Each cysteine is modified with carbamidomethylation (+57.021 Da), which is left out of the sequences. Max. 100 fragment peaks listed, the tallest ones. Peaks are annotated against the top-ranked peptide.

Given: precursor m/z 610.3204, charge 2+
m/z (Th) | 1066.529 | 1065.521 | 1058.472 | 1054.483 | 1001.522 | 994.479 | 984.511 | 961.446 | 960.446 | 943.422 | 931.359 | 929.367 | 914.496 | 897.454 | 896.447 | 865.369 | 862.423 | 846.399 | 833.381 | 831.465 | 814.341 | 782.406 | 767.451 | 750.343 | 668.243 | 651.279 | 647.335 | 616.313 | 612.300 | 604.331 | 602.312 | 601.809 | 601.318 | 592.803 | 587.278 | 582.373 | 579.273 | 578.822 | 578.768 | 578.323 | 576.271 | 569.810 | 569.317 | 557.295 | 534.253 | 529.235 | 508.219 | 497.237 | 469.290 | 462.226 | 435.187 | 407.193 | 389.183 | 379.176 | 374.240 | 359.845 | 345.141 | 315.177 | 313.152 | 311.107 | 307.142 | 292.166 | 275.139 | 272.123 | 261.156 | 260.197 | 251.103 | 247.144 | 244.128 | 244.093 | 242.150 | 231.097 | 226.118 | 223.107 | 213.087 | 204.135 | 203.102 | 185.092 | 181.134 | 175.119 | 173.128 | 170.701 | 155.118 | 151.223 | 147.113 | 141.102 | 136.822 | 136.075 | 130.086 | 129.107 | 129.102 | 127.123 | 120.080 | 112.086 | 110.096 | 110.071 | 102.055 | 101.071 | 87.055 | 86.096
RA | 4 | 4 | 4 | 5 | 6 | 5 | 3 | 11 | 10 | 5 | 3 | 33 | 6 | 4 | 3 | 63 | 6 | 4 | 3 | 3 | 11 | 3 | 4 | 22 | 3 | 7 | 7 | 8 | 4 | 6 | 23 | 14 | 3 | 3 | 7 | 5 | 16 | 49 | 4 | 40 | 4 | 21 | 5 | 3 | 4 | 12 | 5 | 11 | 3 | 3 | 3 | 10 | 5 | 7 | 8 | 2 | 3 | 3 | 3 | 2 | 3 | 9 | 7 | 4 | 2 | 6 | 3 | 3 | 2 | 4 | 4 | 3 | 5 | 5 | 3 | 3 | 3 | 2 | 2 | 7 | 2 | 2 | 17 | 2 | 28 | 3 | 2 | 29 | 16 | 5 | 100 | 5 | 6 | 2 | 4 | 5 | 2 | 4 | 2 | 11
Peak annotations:
147.113	y1
260.197	y2
374.240	y3
604.331	y5
831.465	y7
1065.521	y9
155.118	b1
242.150	b2
389.183	b3
616.313	b5
846.399	b7
960.446	b8
129.102	y1-18
130.086	y1-17
914.496	y8-64
1001.522	y9-64
782.406	b7-64
896.447	b8-64
943.422	b8-17
127.123	a1
578.323	prec-64(2+)
601.318	prec-18(2+)
601.809	prec-17(2+)
86.096	immonium L/I
87.055	immonium N
101.071	immonium Q
102.055	immonium E
578.822	prec-64(2+) M+1
961.446	b8 M+1
1066.529	y9 M+1
Sequence: [Delta:H(2)C(2)]-KSM[Oxidation]QVTENIK (confidence 90%)
Modifications: an acetaldehyde adduct on the N-terminus and oxidation on M3
Precursor mass error: -1.3 ppm
Share of listed intensity explained: 45%
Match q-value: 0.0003
Taxon: Prevotella intermedia
Neutral mass: 1218.626 Da

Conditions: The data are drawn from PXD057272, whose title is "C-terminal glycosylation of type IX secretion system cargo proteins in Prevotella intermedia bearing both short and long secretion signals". Sampled organism(s): Prevotella intermedia ATCC 25611 = DSM 20706. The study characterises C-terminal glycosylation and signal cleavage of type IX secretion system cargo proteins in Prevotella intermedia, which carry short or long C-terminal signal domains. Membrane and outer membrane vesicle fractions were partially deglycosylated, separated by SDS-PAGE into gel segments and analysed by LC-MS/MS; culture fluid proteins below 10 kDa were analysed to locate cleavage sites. Recorded for this sample: strain: ATCC 25611; medium: brain-heart infusion and tryptic soy broth with hemin, vitamin K and cysteine; time: 24 h growth. The protease here was trypsin. MS/MS acquired on Orbitrap Fusion Lumos.